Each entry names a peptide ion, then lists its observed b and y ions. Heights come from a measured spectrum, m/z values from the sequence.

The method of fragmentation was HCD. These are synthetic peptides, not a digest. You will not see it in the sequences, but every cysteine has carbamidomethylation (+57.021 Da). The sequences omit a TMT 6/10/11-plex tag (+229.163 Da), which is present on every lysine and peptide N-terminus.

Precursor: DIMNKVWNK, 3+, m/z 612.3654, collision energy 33
345.20|51 b(1)
376.28|64 y(1)
458.28|43 b(2)
490.32|42 y(2)
530.81|56 b(5)^2
566.87|25 y(5)^2
580.35|100 b(6)^2
589.32|16 b(3)
623.89|26 y(6)^2
673.39|24 b(7)^2
676.40|84 y(3)
689.41|55 y(7)^2
730.41|14 b(8)^2
745.95|72 y(8)^2
775.47|28 y(4)

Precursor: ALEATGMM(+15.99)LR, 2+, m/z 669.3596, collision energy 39
175.12|100 y(1)
288.20|23 y(2)
301.21|81 b(1)
414.29|37 b(2)
543.33|48 b(3)
614.37|33 b(4)
715.42|18 b(5)
724.35|3 y(6)
772.44|54 b(6)
795.39|4 y(7)
903.48|28 b(7)
924.43|2 y(8)
1050.52|4 b(8)

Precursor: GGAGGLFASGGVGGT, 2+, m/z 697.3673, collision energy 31
120.07|6 y(1)
177.09|3 y(2)
234.11|4 y(3)
333.18|6 y(4)
390.20|3 y(5)
415.25|6 b(3)
447.22|3 y(6)
472.27|5 b(4)
529.29|19 b(5)
534.25|4 y(7)
642.38|100 b(6)
789.45|73 b(7)
860.48|54 b(8)
947.51|22 b(9)
1004.54|14 b(10)
1061.56|55 b(11)
1160.63|17 b(12)
1217.65|7 b(13)

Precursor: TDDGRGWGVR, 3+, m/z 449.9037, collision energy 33
175.12|22 y(1)
331.21|11 y(3)
387.70|4 b(5)^2
394.22|100 y(7)^2
446.24|20 b(2)
451.73|22 y(8)^2
509.25|2 y(9)^2
517.29|5 y(4)
537.76|14 b(8)^2
561.27|43 b(3)
574.31|19 y(5)
587.30|8 b(9)^2
618.29|2 b(4)

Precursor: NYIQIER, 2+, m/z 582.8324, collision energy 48
175.12|79 y(1)
304.16|9 y(2)
344.21|68 b(1)
507.28|100 b(2)
545.30|5 y(4)
620.36|40 b(3)
658.39|5 y(5)
748.42|19 b(4)
821.45|4 y(6)

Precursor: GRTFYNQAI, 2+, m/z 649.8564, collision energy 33
132.10|8 y(1)
203.14|10 y(2)
331.20|3 y(3)
346.21|3 b(4)^2
427.74|4 b(5)^2
443.29|3 b(2)
484.76|22 b(6)^2
544.34|2 b(3)
548.79|100 b(7)^2
584.31|83 b(8)^2
691.41|2 b(4)
854.47|4 b(5)
968.52|8 b(6)
1012.52|1 y(8)
1167.61|2 b(8)

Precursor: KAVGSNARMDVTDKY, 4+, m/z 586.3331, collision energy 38
182.08|13 y(1)
294.22|21 b(1)^2
329.74|20 b(2)^2
379.27|21 b(3)^2
407.78|8 b(4)^2
414.93|17 b(8)^3
451.30|8 b(5)^2
458.61|4 b(9)^3
496.95|100 b(10)^3
508.32|35 b(6)^2
529.97|3 b(11)^3
539.34|55 y(2)
543.84|25 b(7)^2
587.43|4 b(1)
602.00|49 b(13)^3
654.37|15 y(3)
664.35|3 y(9)^2
744.92|14 b(10)^2
755.41|24 y(4)
764.89|7 y(11)^2
793.40|15 y(12)^2
842.93|4 y(13)^2
854.48|27 y(5)
878.45|7 y(14)^2
902.49|13 b(13)^2
969.51|6 y(6)
1100.55|4 y(7)

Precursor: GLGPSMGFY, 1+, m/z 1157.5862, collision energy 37
182.08|3 y(1)
287.19|100 b(1)
329.15|5 y(2)
400.28|80 b(2)
457.30|91 b(3)
517.21|1 y(4)
554.35|10 b(4)
641.38|77 b(5)
701.30|5 y(6)
758.32|2 y(7)
772.42|28 b(6)
829.44|30 b(7)
976.51|6 b(8)

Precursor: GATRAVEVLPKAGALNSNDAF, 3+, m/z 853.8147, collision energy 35
120.08|42 F immonium
166.09|67 y(1)
237.12|25 y(2)
308.19|17 b(4)^2
343.71|8 b(5)^2
393.25|8 b(6)^2
457.77|100 b(7)^2
507.30|67 b(8)^2
563.84|100 b(9)^2
612.37|8 b(10)^2
791.00|67 b(11)^2
826.52|42 b(12)^2
855.03|50 b(13)^2
890.55|75 b(14)^2
914.53|33 b(7)
947.09|50 b(15)^2
1004.11|67 b(16)^2
1013.59|25 b(8)
1047.63|17 b(17)^2
1104.65|33 b(18)^2
1126.68|58 b(9)
1162.16|50 b(19)^2
1433.76|25 y(12)

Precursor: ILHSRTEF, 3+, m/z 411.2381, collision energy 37
166.09|15 y(1)
297.20|6 b(3)^2
340.72|2 b(4)^2
343.25|100 b(1)
388.69|4 y(6)^2
396.18|1 y(3)
418.77|6 b(5)^2
456.34|69 b(2)
469.29|2 b(6)^2
533.81|3 b(7)^2
552.28|6 y(4)
593.40|3 b(3)
639.31|47 y(5)
680.43|2 b(4)
776.37|9 y(6)
889.45|1 y(7)

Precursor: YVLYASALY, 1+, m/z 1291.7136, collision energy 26
393.23|12 b(1)
492.30|25 b(2)
605.39|44 b(3)
768.45|58 b(4)
839.49|68 b(5)
926.52|51 b(6)
997.56|73 b(7)
1110.64|100 b(8)

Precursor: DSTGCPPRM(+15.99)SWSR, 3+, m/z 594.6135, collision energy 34
175.12|87 y(1)
262.15|7 y(2)
345.20|41 b(1)
432.23|11 b(2)
448.23|32 y(3)
516.76|17 y(8)^2
533.28|22 b(3)
535.26|25 y(4)
550.77|27 b(8)^2
590.30|100 b(4)
624.29|9 b(9)^2
625.28|7 y(10)^2
667.81|16 b(10)^2
675.81|4 y(11)^2
682.30|7 y(5)
719.32|26 y(12)^2
750.33|90 b(5)
760.84|9 b(11)^2
804.36|25 b(12)^2

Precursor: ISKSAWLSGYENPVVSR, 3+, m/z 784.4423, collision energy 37
175.12|90 y(1)
262.15|27 y(2)
343.25|56 b(1)
361.22|25 y(3)
394.28|15 b(3)^2
430.29|21 b(2)
437.79|62 b(4)^2
473.31|100 b(5)^2
557.34|67 y(5)
566.35|86 b(6)^2
622.89|41 b(7)^2
666.41|27 b(8)^2
671.38|69 y(6)
694.92|62 b(9)^2
776.45|20 b(10)^2
787.54|9 b(3)
800.43|22 y(7)
840.97|35 b(11)^2
874.58|17 b(4)
897.99|26 b(12)^2
945.61|26 b(5)
963.49|8 y(8)
1005.04|7 y(16)^2
1020.51|32 y(9)
1107.54|67 y(10)
1220.63|43 y(11)
1406.71|17 y(12)
1477.74|9 y(13)
1564.78|12 y(14)